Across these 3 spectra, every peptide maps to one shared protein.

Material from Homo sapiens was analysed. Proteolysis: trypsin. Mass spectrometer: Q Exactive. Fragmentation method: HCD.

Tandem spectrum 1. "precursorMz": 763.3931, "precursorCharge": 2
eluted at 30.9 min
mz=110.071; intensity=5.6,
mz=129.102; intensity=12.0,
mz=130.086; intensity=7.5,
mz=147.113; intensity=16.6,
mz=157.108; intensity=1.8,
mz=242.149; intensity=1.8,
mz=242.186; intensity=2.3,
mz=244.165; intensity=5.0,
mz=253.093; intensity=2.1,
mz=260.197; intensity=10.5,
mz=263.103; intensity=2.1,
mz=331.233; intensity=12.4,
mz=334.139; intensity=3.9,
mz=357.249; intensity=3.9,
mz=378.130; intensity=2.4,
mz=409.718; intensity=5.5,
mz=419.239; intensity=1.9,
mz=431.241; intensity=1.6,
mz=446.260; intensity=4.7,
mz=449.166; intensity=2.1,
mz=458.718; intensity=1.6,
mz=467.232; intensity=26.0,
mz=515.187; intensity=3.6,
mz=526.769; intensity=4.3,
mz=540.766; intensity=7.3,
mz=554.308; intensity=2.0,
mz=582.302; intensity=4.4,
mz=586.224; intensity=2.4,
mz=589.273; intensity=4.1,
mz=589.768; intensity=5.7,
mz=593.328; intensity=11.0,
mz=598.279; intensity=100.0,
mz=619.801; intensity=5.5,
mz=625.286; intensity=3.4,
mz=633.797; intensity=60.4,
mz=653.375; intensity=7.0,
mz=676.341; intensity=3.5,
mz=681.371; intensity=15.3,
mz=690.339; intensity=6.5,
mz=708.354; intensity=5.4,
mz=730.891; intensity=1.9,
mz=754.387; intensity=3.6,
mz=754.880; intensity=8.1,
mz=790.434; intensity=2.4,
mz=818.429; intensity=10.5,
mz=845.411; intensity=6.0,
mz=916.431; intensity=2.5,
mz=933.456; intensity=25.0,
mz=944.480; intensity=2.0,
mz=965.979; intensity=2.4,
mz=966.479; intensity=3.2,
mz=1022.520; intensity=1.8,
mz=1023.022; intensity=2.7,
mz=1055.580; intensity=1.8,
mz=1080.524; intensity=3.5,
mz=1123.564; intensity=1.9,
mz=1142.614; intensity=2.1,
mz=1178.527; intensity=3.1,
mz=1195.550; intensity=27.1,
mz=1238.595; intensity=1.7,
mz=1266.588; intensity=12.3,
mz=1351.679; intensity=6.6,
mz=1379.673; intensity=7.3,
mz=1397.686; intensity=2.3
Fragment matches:
147.113 y1 +K
260.197 y2 +L
331.233 y3 +A
446.260 y4 +D
593.328 y5 +F
708.354 y6 +D
845.411 y7 +H
944.480 y8 +V
419.239 b3 +RVY
582.302 b4 +Y
681.371 b5 +V
818.429 b6 +H
409.718 b6 2+
933.456 b7 +D
467.232 b7 2+
1080.524 b8 +F
540.766 b8 2+
1195.550 b9 +D
598.279 b9 2+
1266.588 b10 +A
633.797 b10 2+
1379.673 b11 +L
690.339 b11 2+
129.102 y1-H2O
130.086 y1-NH3
242.186 y2-H2O
676.341 y11-H2O 2+
916.431 b7-NH3
458.718 b7-NH3 2+
1178.527 b9-NH3
589.273 b9-H2O 2+
589.768 b9-NH3 2+
625.286 b10-NH3 2+
554.308 a4
653.375 a5
790.434 a6
1238.595 a10
1351.679 a11
754.387 parent-H2O 2+
754.880 parent-NH3 2+
253.093 int. HD
263.103 int. DF
334.139 int. FDA
378.130 int. DFD
449.166 int. DFDA
515.187 int. HDFD
110.071 imm(H)
Candidate: RVYYVHDFDALK
Confidence: very high, 99%

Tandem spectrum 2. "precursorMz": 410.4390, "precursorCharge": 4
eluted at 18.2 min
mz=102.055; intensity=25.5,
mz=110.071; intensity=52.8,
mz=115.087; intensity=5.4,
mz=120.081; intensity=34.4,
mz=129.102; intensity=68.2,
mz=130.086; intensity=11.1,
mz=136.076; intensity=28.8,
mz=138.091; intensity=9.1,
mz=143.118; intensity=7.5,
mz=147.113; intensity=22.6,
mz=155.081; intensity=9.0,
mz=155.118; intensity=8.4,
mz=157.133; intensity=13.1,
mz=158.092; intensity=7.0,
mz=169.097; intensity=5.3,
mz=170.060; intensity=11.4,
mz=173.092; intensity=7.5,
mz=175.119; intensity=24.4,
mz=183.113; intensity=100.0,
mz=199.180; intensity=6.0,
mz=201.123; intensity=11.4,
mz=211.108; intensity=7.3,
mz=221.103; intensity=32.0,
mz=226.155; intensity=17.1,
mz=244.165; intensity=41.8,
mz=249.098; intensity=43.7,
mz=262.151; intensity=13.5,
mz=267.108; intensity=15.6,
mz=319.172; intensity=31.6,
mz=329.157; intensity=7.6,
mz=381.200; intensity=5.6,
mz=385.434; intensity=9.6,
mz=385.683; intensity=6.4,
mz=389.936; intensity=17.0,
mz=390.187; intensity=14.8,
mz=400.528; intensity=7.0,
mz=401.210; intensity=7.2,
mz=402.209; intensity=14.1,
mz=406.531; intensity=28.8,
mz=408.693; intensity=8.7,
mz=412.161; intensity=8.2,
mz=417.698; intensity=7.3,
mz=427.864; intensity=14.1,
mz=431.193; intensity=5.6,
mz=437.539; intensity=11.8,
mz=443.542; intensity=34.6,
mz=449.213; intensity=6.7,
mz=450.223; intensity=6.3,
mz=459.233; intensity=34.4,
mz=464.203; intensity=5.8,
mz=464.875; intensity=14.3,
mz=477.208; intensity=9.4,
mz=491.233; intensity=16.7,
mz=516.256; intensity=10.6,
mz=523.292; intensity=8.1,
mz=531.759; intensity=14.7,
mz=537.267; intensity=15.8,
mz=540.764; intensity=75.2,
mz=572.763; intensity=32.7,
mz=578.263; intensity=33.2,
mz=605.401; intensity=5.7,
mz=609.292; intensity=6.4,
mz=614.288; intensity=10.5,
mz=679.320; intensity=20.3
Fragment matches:
175.119 y1 +R
262.151 y2 +S
319.172 y3 +G
417.698 y7 2+
491.233 y8 2+ +F
572.763 y9 2+ +Y
427.864 y10 3+ +H
158.092 y1-NH3
402.209 y4-CH4SO
614.288 y6-CH4SO
408.693 y7-H2O 2+
459.233 y8-CH4SO 2+
540.764 y9-CH4SO 2+
211.108 b2-H2O
477.208 b4-H2O
578.263 b9-H2O 2+
102.055 a1
201.123 a2
516.256 int. FRPD
110.071 imm(H)
120.081 imm(F)
136.076 imm(Y)
Candidate: EVEHYFRPDM[+15.9949]GSR
Confidence: very high, 99%

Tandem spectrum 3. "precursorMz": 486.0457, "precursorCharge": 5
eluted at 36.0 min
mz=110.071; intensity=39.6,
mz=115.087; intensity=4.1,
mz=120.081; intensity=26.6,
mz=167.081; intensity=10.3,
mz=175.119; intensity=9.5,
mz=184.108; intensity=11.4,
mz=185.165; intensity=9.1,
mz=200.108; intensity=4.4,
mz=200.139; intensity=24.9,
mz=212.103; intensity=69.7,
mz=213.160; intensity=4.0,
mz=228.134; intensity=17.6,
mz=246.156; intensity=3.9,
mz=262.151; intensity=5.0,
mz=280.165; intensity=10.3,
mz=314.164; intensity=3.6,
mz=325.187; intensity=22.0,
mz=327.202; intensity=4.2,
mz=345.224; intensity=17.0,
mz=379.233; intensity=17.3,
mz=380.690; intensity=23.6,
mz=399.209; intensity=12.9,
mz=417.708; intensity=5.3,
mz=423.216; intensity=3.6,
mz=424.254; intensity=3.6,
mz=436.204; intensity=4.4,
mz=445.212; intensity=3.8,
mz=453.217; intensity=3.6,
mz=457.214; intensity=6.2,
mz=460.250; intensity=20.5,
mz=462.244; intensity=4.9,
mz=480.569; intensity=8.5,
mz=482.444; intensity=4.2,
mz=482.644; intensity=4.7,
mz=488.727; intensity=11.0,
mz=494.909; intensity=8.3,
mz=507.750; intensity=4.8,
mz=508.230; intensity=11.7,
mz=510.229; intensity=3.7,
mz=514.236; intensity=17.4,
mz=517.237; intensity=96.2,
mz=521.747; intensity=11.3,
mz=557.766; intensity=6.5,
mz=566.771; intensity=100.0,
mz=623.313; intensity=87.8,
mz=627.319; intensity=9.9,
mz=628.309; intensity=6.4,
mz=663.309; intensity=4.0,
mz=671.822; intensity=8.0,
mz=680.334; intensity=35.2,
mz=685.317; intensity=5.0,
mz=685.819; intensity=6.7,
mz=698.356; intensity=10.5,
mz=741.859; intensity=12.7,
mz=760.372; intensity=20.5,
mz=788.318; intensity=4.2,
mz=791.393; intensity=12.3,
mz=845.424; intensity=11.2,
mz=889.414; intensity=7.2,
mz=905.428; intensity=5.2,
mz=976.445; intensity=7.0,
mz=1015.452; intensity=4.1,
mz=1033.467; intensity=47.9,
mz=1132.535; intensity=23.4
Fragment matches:
175.119 y1 +R
262.151 y2 +S
399.209 y3 +H
200.108 y3 2+
514.236 y4 +D
627.319 y5 +L
314.164 y5 2+
698.356 y6 +A
845.424 y7 +F
423.216 y7 2+
462.244 y12 3+
905.428 b8
453.217 b8 2+
521.747 b9 2+ +H
685.317 b12 2+ +PTE
457.214 b12 3+
741.859 b13 2+ +L
494.909 b13 3+
791.393 b14 2+ +V
482.444 parent-H2O 5+
482.644 parent-NH3 5+
110.071 imm(H)
120.081 imm(F)
685.819 b12 2+ isotope
Candidate: HGKPEC[+57.0215]PVHPTELVFALDHSR
Confidence: very high, 99%

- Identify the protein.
  Collagen alpha-6(VI) chain (COL6A6, A6NMZ7).